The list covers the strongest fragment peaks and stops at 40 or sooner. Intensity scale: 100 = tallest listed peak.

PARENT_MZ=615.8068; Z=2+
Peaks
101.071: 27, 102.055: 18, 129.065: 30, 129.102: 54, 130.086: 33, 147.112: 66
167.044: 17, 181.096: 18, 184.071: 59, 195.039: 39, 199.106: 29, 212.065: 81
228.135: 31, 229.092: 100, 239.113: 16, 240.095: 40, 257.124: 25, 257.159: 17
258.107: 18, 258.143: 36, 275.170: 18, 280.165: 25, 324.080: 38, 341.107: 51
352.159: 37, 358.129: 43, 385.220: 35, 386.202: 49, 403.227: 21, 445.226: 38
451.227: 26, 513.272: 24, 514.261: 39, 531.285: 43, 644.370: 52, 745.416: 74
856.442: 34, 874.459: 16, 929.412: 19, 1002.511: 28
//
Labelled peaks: {"y1": 147.112, "y2": 275.170, "y3": 403.227, "y4": 531.285, "y5": 644.370, "y6": 745.416, "y8": 1002.511, "b2": 229.092, "y1-18": 129.102, "y1-17": 130.086, "y2-18": 257.159, "y2-17": 258.143, "y3-18": 385.220, "y3-17": 386.202, "y4-18": 513.272, "y4-17": 514.261, "y7-17": 856.442, "b2-17": 212.065, "b3-17": 341.107, "int(EQ-18)": 240.095, "int(QQ)": 257.124, "int(EQ)": 258.107, "immonium Q": 101.071, "immonium E": 102.055}
Interpretation: NNEQTLQQQK (confidence 99%)
Modifications: none | Elemental formula: C49H83N17O20 | Theoretical neutral mass: 1229.6000 Da | Matched intensity: 67% | Backbone bonds with an ion: 7 of 9 | From protein: Alpha-1,6-mannosyltransferase (DASC09_002590, A0AAV5QDX9) | Protein positions: 50-59 | Precursor neutral mass: 1229.599 Da

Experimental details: Organism(s): Saccharomycopsis capsularis. For digestion, trypsin was used. For these measurements the instrument was Q Exactive. Fragment peaks have been charge-reduced to 1+ wherever their charge could be determined.